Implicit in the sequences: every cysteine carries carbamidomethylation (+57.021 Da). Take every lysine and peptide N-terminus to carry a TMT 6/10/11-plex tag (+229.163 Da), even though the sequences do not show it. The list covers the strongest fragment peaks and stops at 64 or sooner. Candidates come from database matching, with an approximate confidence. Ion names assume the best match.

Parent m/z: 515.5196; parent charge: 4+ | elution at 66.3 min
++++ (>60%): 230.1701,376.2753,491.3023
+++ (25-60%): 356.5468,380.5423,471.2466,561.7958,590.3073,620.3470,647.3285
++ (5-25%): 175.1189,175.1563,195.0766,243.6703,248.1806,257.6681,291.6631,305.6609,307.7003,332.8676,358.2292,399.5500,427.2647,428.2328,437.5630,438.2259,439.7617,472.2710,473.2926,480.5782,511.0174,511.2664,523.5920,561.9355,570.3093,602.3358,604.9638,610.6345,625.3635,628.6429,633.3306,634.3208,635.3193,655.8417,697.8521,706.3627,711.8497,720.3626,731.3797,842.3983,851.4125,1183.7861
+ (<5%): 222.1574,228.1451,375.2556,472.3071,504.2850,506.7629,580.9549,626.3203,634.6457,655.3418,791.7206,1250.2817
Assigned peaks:
376.2753	y1 +K
491.3023	y2 +D
620.3470	y3 +E
358.2292	b1 +Q
257.6681	b2^2+ +R
570.3093	b7^2+
380.5423	b7^3+
399.5500	b8^3+ +G
655.8417	b9^2+ +N
437.5630	b9^3+
720.3626	b10^2+ +E
480.5782	b10^3+
523.5920	b11^3+ +E
842.3983	b12^2+ +D
561.9355	b12^3+
473.2926	y2-H2O
602.3358	y3-H2O
731.3797	y4-H2O
625.3635	b3-NH3
439.7617	b5-NH3^2+
504.2850	b6-NH3^2+
561.7958	b7-NH3^2+
590.3073	b8-NH3^2+
647.3285	b9-NH3^2+
711.8497	b10-NH3^2+
511.0174	parent-H2O^4+
511.2664	parent-NH3^4+
230.1701	tag ion
Assignment: QRQPREDGNEEDK, very strong
PTMs: only the fixed ones
Theoretical neutral mass: 2058.0496 Da
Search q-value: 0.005
Protein match: Y-box-binding protein 1 (YBX1, P67809)
Residues: 252-264
Observed mass: 2058.049 Da
Residues the ladder does not order: Q3-D7

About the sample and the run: Sample: Homo sapiens. The proteins underwent trypsin digestion. Instrument: Q Exactive; fragmentation: HCD.